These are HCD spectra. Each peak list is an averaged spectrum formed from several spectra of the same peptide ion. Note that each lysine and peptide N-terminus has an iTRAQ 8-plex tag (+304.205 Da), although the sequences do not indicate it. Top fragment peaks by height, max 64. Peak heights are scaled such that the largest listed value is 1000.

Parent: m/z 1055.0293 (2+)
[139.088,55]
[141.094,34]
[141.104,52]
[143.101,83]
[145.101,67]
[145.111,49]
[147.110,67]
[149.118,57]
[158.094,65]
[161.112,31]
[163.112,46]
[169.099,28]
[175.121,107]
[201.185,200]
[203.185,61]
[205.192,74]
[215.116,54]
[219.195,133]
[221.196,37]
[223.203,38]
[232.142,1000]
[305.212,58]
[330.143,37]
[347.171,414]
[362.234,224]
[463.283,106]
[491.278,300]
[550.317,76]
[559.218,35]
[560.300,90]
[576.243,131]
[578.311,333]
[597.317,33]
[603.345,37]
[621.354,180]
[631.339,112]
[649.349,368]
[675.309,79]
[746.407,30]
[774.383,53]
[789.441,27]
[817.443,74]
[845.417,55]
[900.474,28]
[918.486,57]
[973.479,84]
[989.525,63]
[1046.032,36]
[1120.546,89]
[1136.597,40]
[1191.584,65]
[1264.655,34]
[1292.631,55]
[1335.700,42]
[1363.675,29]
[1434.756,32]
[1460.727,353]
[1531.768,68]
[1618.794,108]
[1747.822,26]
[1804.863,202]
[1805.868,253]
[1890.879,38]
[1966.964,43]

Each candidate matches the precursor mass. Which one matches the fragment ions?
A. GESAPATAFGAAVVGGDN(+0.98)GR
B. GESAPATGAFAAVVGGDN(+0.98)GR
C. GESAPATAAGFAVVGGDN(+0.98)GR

Option A. Matched b and y ions per candidate: 28 for A, 24 for B and 26 for C.

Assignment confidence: 99%
Annotated peaks: 141.104 internal AP-CO, 158.094 y1-NH3, 169.099 internal AP, 175.121 y1, 215.116 y2-NH3, 232.142 y2, 305.212 tag ion, 330.143 y3-NH3, 347.171 y3, 362.234 b1, 463.283 a2, 491.278 b2, 550.317 a3, 559.218 y6-NH3, 560.300 b3-H2O, 576.243 y6, 578.311 b3, 621.354 a4, 631.339 b4-H2O, 649.349 b4, 675.309 y7, 746.407 b5, 774.383 y8, 789.441 a6, 817.443 b6, 845.417 y9, 900.474 b7-H2O, 918.486 b7, 973.479 y11, 989.525 b8, 1046.032 p-H2O 2+, 1120.546 y12, 1136.597 b9, 1191.584 y13, 1264.655 b11, 1292.631 y14, 1335.700 b12, 1363.675 y15, 1434.756 b13, 1460.727 y16, 1531.768 y17, 1618.794 y18, 1747.822 y19